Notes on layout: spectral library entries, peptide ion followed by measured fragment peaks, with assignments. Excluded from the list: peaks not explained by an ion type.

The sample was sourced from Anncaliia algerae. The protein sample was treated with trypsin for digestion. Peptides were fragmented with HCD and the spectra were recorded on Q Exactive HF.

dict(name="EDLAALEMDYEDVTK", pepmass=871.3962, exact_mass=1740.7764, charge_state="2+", mz_array=[129.102, 185.129, 217.082, 227.066, 229.119, 245.077, 248.159, 256.165, 300.154, 340.149, 347.228, 358.161, 411.188, 429.201, 462.258, 482.222, 500.235, 523.168, 754.358, 1000.422, 1129.465, 1242.544, 1313.597], intensity_array=[33, 26, 20, 29, 19, 100, 27, 29, 23, 66, 26, 70, 52, 32, 17, 34, 38, 14, 31, 33, 45, 40, 43], label=["y1-H2O", "internal LA", "a2", "b2-H2O", "internal DL", "b2", "y2", "internal LAA", "internal DLA", "b3-H2O", "y3", "b3", "b4-H2O", "b4", "y4", "b5-H2O", "b5", "internal DYED", "y6", "y8", "y9", "y10", "y11"])
Confidence: 0.99